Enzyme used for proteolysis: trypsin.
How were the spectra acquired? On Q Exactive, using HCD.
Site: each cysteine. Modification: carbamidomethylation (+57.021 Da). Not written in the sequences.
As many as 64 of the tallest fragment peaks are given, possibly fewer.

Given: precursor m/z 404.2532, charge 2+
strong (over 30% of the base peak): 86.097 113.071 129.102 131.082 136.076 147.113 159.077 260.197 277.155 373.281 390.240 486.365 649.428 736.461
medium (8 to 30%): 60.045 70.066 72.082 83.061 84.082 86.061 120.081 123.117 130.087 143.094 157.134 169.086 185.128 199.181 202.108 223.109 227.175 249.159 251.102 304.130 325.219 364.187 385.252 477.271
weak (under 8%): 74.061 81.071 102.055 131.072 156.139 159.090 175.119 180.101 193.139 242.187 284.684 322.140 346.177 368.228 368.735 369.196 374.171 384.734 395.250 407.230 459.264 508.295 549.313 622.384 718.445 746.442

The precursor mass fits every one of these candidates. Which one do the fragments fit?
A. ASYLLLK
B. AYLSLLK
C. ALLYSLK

Best fit: A
Tally of matched b and y ions: 10 for A, 5 for B and 5 for C.

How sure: 0.99
Annotated peaks:
| m/z | ion |
|---|---|
| 60.045 | imm S |
| 84.082 | imm K-NH3 |
| 86.097 | imm L/I |
| 129.102 | y1-H2O |
| 130.087 | y1-NH3 |
| 131.082 | a2 |
| 136.076 | imm Y |
| 147.113 | y1 |
| 159.077 | b2 |
| 199.181 | internal LL-CO |
| 223.109 | internal SY-CO |
| 227.175 | internal LL |
| 242.187 | y2-H2O |
| 249.159 | internal YL-CO |
| 251.102 | internal SY |
| 260.197 | y2 |
| 277.155 | internal YL |
| 304.130 | b3-H2O |
| 322.140 | b3 |
| 325.219 | y5 2+ |
| 346.177 | internal SYL-H2O |
| 364.187 | internal SYL |
| 368.735 | y6 2+ |
| 373.281 | y3 |
| 390.240 | internal YLL |
| 395.250 | precursor-H2O 2+ |
| 477.271 | internal SYLL |
| 486.365 | y4 |
| 649.428 | y5 |
| 718.445 | y6-H2O |
| 736.461 | y6 |